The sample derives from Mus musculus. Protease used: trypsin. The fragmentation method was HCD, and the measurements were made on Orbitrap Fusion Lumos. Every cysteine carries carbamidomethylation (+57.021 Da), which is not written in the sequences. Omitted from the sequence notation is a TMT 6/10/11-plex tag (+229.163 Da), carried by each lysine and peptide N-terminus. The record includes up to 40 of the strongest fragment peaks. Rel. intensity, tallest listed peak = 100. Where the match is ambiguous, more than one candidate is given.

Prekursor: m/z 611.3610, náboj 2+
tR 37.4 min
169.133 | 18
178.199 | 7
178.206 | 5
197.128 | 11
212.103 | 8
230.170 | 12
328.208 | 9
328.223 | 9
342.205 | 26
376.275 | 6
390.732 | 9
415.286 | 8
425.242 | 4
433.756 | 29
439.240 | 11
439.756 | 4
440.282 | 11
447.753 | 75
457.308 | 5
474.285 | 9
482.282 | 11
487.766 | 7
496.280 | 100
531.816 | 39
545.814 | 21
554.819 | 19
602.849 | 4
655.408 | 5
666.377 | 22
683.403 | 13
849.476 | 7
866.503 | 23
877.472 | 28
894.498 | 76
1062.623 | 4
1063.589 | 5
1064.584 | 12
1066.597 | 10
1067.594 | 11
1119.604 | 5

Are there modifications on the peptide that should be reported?
No modification to report.

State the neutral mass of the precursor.
1220.707 Da, which is the difference m/z − 1.00728 multiplied by 2.

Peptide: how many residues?
Peptide length = 9 residues.

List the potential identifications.
ARPEPNPVI (firm)

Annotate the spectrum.
496.280 = b7 2+, 894.498 = b6, 447.753 = b6 2+, 877.472 = b6-NH3, 342.205 = b4 2+, 866.503 = a6, 666.377 = b4-NH3, 545.814 = b8 2+, 169.133 = int(PV-CO), 683.403 = b4, 230.170 = cleaved tag, 197.128 = int(PV), 440.282 = b2-NH3, 439.240 = b6-NH3 2+, 328.223 = y3, 390.732 = b5 2+, 212.103 = int(PN), 487.766 = b7-NH3 2+, 457.308 = b2, 655.408 = a4, 425.242 = y4-NH3, 602.849 = precursor-NH3 2+

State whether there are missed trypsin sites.
Missed sites: 0.